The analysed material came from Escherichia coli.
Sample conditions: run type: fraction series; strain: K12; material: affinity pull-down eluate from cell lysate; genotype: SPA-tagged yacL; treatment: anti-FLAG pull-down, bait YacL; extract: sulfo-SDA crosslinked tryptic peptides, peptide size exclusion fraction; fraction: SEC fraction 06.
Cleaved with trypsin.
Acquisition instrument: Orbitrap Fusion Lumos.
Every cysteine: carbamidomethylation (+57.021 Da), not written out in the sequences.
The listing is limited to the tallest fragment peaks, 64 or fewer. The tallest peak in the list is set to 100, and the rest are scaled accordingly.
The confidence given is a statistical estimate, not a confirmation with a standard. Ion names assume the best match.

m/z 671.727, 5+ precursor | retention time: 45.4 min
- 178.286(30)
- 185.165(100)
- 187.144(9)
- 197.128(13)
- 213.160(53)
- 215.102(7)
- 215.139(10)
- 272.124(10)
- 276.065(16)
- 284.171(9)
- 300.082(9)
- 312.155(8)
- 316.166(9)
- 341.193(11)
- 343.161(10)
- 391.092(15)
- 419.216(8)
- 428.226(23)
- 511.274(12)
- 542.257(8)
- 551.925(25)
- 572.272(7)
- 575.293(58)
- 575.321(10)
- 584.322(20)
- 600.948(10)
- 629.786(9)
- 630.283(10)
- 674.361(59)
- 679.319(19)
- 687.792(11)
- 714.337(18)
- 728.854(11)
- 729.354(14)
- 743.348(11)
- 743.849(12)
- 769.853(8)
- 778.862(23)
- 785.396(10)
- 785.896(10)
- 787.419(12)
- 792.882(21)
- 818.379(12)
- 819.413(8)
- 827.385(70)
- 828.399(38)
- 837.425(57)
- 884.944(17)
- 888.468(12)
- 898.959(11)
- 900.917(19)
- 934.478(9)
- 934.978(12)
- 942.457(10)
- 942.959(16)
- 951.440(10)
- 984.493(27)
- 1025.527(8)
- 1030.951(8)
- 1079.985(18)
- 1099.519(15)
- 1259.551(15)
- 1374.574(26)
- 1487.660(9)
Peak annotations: 284.171 y2 +HK, 341.193 y3 +G, 428.226 y4 +S, 575.293 y5 +F, 674.361 y6 +V, 837.425 y7 +Y, 419.216 y7^2+, 984.493 y8 +F, 1099.519 y9 +D, 1259.551 y10 +C, 630.283 y10^2+, 1374.574 y11 +D, 687.792 y11^2+, 1487.660 y12 +L, 213.160 b2 +VL, 785.396 b15^2+, 898.959 b17^2+ +VQ, 934.478 b18^2+ +A, 819.413 y7-H2O, 185.165 a2, 197.128 internal PV, 215.102 internal VD, 272.124 internal VDG, 276.065 internal DC, 312.155 internal PVD, 343.161 internal DVQ, 391.092 internal DCD, 785.896 b15^2+ isotope, 934.978 b18^2+ isotope
First choice: VLVDGAQAVMHHPVDVQALDCDFYVFSGHK, strong
Modified residues: only the fixed ones | Molecular formula: C150H224N40O44S2 | Intensity explained: 53% | Bond coverage: 14 of 29 | Source protein: Cysteine desulfurase (sufS, Q7ADI4) | Location: 197-226 | Residues whose order the peaks leave open: V1-L2, V3-D15, V16-Q17, H29-K30